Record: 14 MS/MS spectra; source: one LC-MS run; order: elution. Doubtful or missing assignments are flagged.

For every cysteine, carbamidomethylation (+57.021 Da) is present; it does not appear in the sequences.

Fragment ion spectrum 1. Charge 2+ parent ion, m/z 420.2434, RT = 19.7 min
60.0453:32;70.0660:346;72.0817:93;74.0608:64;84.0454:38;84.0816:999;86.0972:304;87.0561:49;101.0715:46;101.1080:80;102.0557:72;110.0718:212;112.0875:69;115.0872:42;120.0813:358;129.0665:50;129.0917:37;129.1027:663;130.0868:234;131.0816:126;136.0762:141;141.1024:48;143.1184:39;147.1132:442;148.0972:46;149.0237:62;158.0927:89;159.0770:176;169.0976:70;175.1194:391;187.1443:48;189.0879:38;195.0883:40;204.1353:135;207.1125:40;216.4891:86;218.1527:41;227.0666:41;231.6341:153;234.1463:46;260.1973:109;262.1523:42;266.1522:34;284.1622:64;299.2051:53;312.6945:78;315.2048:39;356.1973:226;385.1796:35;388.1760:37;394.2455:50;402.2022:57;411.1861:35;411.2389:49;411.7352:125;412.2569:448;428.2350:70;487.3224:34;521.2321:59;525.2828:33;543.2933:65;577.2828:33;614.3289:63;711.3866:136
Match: KPAMPPAK (confident, 99%)
Intensity explained: 51%
Measured neutral mass: 838.472 Da
Order taken from the database: none
Labelled peaks:
y1	147.1132
y2	218.1527
y3	315.2048
y4	412.2569
y5	543.2933
y6	614.3289
y7	711.3866
y7^2	356.1973
b4	428.2350
b5	525.2828
y1-H2O	129.1027
y1-NH3	130.0868
y4-H2O	394.2455
a1	101.1080
p-H2O^2	411.2389
p-NH3^2	411.7352
int PPA	266.1522
immonium P	70.0660
immonium K-NH3	84.0816

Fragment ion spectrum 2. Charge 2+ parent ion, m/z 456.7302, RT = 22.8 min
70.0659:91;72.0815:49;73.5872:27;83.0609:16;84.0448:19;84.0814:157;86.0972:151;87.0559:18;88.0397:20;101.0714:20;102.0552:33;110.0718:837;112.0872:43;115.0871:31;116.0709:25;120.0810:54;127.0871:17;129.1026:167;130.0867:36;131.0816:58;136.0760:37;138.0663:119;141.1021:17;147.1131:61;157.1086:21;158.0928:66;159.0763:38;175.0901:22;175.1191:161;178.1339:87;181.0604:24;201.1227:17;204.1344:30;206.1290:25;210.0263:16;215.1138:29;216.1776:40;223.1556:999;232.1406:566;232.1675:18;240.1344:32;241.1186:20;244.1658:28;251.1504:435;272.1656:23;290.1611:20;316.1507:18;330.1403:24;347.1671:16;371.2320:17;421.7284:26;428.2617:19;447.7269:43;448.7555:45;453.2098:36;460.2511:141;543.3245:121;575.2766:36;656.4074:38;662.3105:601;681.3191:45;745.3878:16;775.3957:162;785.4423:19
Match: HISDLDGR (confident, 99%)
Intensity explained: 72%
Measured neutral mass: 911.446 Da
Order taken from the database: none
Labelled peaks:
y1	175.1191
y2	232.1406
y3	347.1671
y4	460.2511
y5	575.2766
y6	662.3105
y7	775.3957
b2	251.1504
b4	453.2098
b6	681.3191
y1-H2O	157.1086
y1-NH3	158.0928
y2-NH3	215.1138
y3-NH3	330.1403
a2	223.1556
p-H2O^2	447.7269
int IS	201.1227
int ISD	316.1507
immonium L/I	86.0972
immonium D	88.0397
immonium H	110.0718
immonium R-NH3	112.0872

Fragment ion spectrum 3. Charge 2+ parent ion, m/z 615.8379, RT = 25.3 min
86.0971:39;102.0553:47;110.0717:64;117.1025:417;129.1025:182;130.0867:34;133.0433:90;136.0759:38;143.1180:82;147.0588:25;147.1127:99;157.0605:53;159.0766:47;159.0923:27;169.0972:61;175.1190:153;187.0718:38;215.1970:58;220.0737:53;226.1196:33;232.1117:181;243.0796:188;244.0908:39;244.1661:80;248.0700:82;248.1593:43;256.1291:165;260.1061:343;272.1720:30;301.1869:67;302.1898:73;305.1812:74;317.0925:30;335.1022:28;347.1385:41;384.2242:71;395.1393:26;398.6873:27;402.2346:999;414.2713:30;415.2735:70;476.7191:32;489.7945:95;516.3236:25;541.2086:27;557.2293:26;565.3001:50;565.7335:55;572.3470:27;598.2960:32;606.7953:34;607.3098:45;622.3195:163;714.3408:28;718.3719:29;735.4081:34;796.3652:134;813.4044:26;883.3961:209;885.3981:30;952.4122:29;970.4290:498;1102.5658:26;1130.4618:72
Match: KAAELAAAEASAK (fairly confident, 90%)
Intensity explained: 9%
Measured neutral mass: 1229.661 Da
Order taken from the database: A2-L5, A6-A10, S11-A12
Labelled peaks:
y1	147.1127
y3	305.1812
y8	718.3719
y12	1102.5658
y1-H2O	129.1025
y1-NH3	130.0867
immonium L/I	86.0971
immonium E	102.0553

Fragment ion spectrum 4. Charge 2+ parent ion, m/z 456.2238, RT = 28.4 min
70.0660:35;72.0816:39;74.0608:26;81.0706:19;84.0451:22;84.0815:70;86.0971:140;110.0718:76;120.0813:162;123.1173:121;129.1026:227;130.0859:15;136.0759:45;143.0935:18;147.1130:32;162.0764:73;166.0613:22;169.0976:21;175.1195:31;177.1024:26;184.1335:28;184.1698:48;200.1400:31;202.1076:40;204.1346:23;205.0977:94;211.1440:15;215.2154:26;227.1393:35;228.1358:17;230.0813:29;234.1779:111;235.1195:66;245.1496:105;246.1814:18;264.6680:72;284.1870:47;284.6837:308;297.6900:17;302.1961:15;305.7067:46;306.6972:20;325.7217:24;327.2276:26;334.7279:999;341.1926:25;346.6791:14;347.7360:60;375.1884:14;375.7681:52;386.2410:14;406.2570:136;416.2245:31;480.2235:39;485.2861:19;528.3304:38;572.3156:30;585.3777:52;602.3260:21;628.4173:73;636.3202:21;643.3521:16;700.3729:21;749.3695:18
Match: FGAGVTGM(ox)R (fairly confident, 90%)
Intensity explained: 13%
Measured neutral mass: 910.433 Da
Order taken from the database: F1-G2, G4-V5, T6-M8
Labelled peaks:
y1	175.1195
y4	480.2235
y6	636.3202
b2	205.0977
y4-CH4SO	416.2245
y6-CH4SO	572.3156
y7-CH4SO	643.3521
y8-CH4SO	700.3729
a2	177.1024
immonium V	72.0816
immonium T	74.0608
immonium F	120.0813

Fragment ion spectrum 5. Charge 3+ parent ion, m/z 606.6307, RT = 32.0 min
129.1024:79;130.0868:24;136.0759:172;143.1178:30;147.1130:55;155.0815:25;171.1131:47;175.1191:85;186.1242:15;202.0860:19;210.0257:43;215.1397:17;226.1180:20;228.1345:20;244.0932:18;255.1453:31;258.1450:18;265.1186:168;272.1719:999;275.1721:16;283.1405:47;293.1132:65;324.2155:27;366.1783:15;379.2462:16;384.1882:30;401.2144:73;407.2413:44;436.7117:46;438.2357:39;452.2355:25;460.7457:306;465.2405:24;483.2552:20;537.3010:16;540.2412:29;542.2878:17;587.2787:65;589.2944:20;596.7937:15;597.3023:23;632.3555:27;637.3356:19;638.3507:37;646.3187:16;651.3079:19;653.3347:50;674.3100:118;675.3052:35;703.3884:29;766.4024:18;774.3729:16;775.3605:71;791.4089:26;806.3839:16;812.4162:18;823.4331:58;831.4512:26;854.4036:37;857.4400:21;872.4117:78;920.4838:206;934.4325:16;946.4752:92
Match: GLVHPQAQDPTSGEPER (confident, 98%)
Intensity explained: 24%
Measured neutral mass: 1816.870 Da
Order taken from the database: G1-L2, V3-H4, P5-Q6, G13-E14, P15-E16
Labelled peaks:
y1	175.1191
y3	401.2144
y5	587.2787
y6	674.3100
y7	775.3605
y8	872.4117
y8^2	436.7117
b2	171.1131
b4	407.2413
b6	632.3555
b7	703.3884
b8	831.4512
b9	946.4752
y3-NH3	384.1882
y8-H2O	854.4036
a2	143.1178
a4	379.2462
int PQAQD	540.2412

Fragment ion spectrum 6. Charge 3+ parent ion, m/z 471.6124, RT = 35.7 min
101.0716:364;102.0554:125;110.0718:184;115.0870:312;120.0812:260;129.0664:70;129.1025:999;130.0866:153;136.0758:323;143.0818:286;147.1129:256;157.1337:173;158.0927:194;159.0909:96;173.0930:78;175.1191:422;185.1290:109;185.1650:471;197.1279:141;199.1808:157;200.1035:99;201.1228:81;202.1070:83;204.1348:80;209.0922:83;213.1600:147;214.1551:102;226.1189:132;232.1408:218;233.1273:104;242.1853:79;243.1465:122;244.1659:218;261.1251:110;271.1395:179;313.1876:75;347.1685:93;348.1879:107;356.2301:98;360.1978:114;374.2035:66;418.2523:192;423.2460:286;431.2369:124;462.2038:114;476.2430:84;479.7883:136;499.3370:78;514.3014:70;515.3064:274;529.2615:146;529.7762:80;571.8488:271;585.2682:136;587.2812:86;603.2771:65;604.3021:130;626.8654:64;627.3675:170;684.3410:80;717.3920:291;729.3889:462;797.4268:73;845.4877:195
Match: AAQLAIKIQQGSGK (confident, 99%)
Intensity explained: 43%
Measured neutral mass: 1411.815 Da
Order taken from the database: G11-S12
Labelled peaks:
y1	147.1129
y2	204.1348
y4	348.1879
y5	476.2430
y6	604.3021
y7	717.3920
y8	845.4877
y8^2	423.2460
y9^2	479.7883
y10^2	515.3064
y11^2	571.8488
b2	143.0818
b3	271.1395
y1-H2O	129.1025
y1-NH3	130.0866
y6-NH3	587.2812
y12-NH3^2	627.3675
a2	115.0870
a3	243.1465
int AQL	313.1876
immonium Q	101.0716
Likely co-fragmented peptide: NKIPYLVTHDGR, charge 3, m/z 471.59; its peaks: y1 175.1191, y2 232.1408, y3 347.1685, b3 356.2301, y6 684.3410, y7 797.4268

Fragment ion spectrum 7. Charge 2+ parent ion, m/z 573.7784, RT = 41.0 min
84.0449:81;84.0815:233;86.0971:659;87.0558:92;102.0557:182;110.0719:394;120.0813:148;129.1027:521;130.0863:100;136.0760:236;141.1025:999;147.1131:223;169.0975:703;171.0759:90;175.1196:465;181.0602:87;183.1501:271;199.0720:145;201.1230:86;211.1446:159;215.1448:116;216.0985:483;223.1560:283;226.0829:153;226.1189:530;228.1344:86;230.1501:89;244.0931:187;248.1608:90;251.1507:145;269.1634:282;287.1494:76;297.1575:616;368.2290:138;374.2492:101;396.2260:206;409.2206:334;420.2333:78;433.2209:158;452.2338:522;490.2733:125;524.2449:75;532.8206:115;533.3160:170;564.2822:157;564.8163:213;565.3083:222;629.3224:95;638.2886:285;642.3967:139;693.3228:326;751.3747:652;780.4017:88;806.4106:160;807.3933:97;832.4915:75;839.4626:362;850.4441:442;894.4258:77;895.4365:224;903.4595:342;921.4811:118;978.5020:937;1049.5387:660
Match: NEPLEEM(ox)LR (confident, 99%)
Intensity explained: 26%
Measured neutral mass: 1145.542 Da
Order taken from the database: N1-E2, E6-L8
Labelled peaks:
y1	175.1196
y4	564.2822
y5	693.3228
y6	806.4106
y7	903.4595
y7^2	452.2338
b2	244.0931
y5-CH4SO	629.3224
y7-CH4SO	839.4626
y7-CH4SO^2	420.2333
b2-H2O	226.0829
a1	87.0558
a2	216.0985
immonium E-H2O	84.0449
immonium L/I	86.0971
immonium E	102.0557

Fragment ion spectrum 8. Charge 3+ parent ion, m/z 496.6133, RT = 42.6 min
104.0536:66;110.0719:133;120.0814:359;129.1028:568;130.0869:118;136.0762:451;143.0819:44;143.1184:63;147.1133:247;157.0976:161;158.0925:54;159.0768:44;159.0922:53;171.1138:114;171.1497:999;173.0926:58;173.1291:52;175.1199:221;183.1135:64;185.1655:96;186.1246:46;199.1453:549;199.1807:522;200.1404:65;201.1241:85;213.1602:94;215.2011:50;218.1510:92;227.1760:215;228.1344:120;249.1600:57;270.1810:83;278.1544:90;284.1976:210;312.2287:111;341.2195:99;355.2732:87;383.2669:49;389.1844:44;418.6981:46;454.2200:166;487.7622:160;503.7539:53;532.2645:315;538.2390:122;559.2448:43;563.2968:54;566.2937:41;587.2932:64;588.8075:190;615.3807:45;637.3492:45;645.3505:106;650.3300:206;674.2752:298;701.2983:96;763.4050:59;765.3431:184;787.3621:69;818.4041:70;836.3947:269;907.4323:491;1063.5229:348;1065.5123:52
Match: VVGIRALEMKEDK (fairly confident, 85%)
Intensity explained: 29%
Measured neutral mass: 1486.818 Da
Order taken from the database: G3-E8, M9-D12
Labelled peaks:
y1	147.1133
y5	650.3300
y11^2	645.3505
b2	199.1453
y1-H2O	129.1028
y1-NH3	130.0869
a2	171.1497
int VGI	270.1810
int EMK	389.1844
immonium M	104.0536

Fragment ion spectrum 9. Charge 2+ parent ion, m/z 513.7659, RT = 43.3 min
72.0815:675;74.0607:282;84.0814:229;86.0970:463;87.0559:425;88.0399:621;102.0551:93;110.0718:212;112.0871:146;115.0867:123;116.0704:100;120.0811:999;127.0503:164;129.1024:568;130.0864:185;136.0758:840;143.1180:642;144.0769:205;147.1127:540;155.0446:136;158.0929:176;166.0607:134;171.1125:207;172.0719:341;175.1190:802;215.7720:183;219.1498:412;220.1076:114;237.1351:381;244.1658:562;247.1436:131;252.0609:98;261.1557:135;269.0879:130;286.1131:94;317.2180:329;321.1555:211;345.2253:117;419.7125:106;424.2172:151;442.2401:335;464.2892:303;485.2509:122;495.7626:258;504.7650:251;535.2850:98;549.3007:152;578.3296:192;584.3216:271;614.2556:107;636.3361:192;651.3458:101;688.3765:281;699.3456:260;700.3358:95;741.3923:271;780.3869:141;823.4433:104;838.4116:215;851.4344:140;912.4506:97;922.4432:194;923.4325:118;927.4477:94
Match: VFENIYNK (confident, 99%)
Intensity explained: 38%
Measured neutral mass: 1025.517 Da
Order taken from the database: N4-I5
Labelled peaks:
y1	147.1127
y2	261.1557
y3	424.2172
y5	651.3458
y6	780.3869
y7	927.4477
b2	247.1436
y1-H2O	129.1024
y1-NH3	130.0864
a2	219.1498
p-H2O^2	504.7650
immonium V	72.0815
immonium K-NH3	84.0814
immonium L/I	86.0970
immonium N	87.0559
immonium E	102.0551
immonium F	120.0811
immonium Y	136.0758
Likely co-fragmented peptide: GLRDVFYR, charge 2, m/z 513.28; its peaks: b2 171.1125, y1 175.1190, b4 442.2401, y3 485.2509, y4 584.3216, b6 688.3765, y5 699.3456, b7 851.4344

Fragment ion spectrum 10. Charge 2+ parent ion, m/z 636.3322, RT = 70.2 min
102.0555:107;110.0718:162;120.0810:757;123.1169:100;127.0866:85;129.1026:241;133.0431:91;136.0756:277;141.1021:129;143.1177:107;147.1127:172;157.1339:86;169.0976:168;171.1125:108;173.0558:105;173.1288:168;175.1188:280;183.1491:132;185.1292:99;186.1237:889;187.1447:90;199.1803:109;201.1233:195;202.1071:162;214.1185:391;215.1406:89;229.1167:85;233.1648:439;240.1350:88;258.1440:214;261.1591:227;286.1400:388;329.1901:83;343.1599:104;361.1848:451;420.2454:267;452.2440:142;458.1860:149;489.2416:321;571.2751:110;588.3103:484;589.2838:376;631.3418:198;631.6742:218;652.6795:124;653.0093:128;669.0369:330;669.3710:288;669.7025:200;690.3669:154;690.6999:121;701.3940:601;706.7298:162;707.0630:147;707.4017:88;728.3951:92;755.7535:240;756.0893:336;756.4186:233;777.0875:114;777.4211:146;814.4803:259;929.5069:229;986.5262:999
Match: DGIGDILVQGER (confident, 99%)
Intensity explained: 33%
Measured neutral mass: 1270.650 Da
Order taken from the database: D1-G2, G10-E11
Labelled peaks:
y1	175.1188
y3	361.1848
y4	489.2416
y5	588.3103
y6	701.3940
y7	814.4803
y8	929.5069
y9	986.5262
b2	173.0558
b3	286.1400
b4	343.1599
b5	458.1860
b6	571.2751
a3	258.1440
immonium E	102.0555

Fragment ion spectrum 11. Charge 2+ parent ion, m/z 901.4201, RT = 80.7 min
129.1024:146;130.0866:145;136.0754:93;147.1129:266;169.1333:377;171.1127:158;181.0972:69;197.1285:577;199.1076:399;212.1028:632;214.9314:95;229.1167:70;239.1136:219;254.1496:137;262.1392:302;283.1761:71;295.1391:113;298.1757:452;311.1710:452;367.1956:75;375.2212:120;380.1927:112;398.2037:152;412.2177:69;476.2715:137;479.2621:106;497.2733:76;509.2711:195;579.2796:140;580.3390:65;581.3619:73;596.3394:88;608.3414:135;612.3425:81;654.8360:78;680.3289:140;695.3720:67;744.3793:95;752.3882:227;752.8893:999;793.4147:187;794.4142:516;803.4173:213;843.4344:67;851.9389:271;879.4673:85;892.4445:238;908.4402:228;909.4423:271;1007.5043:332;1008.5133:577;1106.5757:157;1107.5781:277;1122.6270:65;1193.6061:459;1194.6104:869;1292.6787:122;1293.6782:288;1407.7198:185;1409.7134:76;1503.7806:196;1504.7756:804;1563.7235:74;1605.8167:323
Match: HTITDDLAEYFEGYK (tentative, 60%)
Measured neutral mass: 1800.826 Da
Labelled peaks:
y1	147.1129
y3	367.1956
y13	1563.7235
b2	239.1136
y1-H2O	129.1024
y1-NH3	130.0866
immonium Y	136.0754

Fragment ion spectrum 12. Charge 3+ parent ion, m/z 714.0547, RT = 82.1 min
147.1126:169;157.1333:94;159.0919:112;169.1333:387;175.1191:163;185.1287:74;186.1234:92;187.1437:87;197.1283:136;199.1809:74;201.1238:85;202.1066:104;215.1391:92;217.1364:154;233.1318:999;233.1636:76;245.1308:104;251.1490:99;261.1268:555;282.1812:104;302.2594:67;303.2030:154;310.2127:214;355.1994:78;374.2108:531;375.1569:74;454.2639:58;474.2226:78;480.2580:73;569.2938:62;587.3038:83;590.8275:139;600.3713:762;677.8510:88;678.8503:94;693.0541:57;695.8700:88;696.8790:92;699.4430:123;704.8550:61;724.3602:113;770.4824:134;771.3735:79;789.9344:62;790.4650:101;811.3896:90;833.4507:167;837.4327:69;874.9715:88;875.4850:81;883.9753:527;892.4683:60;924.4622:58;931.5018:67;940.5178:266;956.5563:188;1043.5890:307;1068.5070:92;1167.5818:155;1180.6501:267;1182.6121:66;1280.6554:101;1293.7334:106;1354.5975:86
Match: M(ox)LITSADVLHSWAVPSLGVK (confident, 99%)
Intensity explained: 65%
Measured neutral mass: 2139.142 Da
Order taken from the database: M1-L2, A6-V8, P15-L17, G18-V19
Labelled peaks:
y1	147.1126
y3	303.2030
y6	600.3713
y7	699.4430
y8	770.4824
y9	956.5563
y10	1043.5890
y11	1180.6501
y11^2	590.8275
y12	1293.7334
y15^2	789.9344
y16^2	833.4507
y17^2	883.9753
y18^2	940.5178
b2	261.1268
b3	374.2108
y17-H2O^2	874.9715
b2-CH4SO	197.1283
b3-CH4SO	310.2127
a2	233.1318
int IT-CO	187.1437
int SL	201.1238
int IT	215.1391
int LH	251.1490
int AVPS	355.1994
int PSLGV	454.2639
immonium W	159.0919

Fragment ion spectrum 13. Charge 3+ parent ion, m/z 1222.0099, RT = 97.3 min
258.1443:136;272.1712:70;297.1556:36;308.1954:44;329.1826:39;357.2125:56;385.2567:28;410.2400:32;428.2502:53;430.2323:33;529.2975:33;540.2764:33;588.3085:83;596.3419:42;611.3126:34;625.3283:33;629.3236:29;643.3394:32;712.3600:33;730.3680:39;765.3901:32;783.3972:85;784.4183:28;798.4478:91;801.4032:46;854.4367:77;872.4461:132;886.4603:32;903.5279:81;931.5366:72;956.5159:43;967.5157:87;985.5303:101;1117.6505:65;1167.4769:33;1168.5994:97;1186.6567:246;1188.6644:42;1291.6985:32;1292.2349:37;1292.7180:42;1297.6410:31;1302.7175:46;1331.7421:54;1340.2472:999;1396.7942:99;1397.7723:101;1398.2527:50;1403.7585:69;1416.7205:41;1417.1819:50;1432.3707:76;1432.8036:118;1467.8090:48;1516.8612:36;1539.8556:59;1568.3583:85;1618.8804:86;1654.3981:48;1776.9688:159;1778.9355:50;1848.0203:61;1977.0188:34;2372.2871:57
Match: SAVVATGGSAALPPIPGLKEAPYLTNASVFNLTALPR (confident, 99%)
Intensity explained: 75%
Measured neutral mass: 3663.008 Da
Order taken from the database: S1-V3, P14-I15, P16-K19, P22-Y23, S28-V29, F30-A34, P36-R37
Labelled peaks:
y2	272.1712
y3	385.2567
y8	931.5366
y10	1117.6505
y11	1188.6644
y12	1302.7175
y13	1403.7585
y14	1516.8612
y16	1776.9688
y17	1848.0203
y18	1977.0188
y22	2372.2871
y22^2	1186.6567
y24^2	1291.6985
y25^2	1340.2472
y26^2	1396.7942
y28^2	1467.8090
y30^2	1539.8556
y31^2	1568.3583
y32^2	1618.8804
y33^2	1654.3981
b3	258.1443
b4	357.2125
b5	428.2502
b6	529.2975
b8	643.3394
b9	730.3680
b10	801.4032
b11	872.4461
b12	985.5303
b15	1292.7180
y25-NH3^2	1331.7421
b5-H2O	410.2400
b8-H2O	625.3283
b9-H2O	712.3600
b10-H2O	783.3972
b11-H2O	854.4367
b12-H2O	967.5157
int LPP	308.1954
int KEA	329.1826
int PGLKEA	596.3419

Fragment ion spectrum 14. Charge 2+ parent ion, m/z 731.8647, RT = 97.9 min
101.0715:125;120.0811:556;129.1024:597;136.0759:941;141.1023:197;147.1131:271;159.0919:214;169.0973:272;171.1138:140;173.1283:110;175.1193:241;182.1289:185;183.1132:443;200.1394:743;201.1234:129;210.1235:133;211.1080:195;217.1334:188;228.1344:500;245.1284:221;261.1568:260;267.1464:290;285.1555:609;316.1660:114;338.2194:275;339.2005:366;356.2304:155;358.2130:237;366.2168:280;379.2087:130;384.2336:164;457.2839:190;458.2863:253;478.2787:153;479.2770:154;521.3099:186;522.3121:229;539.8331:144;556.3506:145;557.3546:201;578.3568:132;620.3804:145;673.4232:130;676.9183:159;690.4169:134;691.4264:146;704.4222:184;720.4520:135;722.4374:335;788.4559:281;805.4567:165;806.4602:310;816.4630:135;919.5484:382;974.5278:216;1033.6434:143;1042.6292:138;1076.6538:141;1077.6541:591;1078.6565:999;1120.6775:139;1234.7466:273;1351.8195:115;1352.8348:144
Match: (pyro)-QVDYWDSINLVK (fairly confident, 90%)
Intensity explained: 21%
Measured neutral mass: 1461.715 Da
Order taken from the database: Q1-V2, D3-Y4, S7-V11
Labelled peaks:
y1	147.1131
y6	673.4232
y7	788.4559
y8	974.5278
b2	211.1080
y1-H2O	129.1024
a2	183.1132
immonium Q	101.0715
immonium Y	136.0759
immonium W	159.0919
Likely co-fragmented peptide: LGGNSLLDLVVFGR, charge 2, m/z 730.42; its peaks: b2 171.1138, y1 175.1193, b3 228.1344, y3 379.2087, y4 478.2787, y7 805.4567

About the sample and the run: Source species: Ectocarpus siliculosus. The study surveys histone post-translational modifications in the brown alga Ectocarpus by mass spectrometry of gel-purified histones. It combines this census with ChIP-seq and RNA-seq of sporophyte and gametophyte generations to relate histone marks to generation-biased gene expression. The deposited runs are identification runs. Experimental condition: strain: Ec32; material: histones from isolated nuclei; extract: acid-extracted histones, SDS-PAGE gel band, protease digest. Protein cleavage by trypsin. Data were collected with HCD fragmentation on Q Exactive HF-X.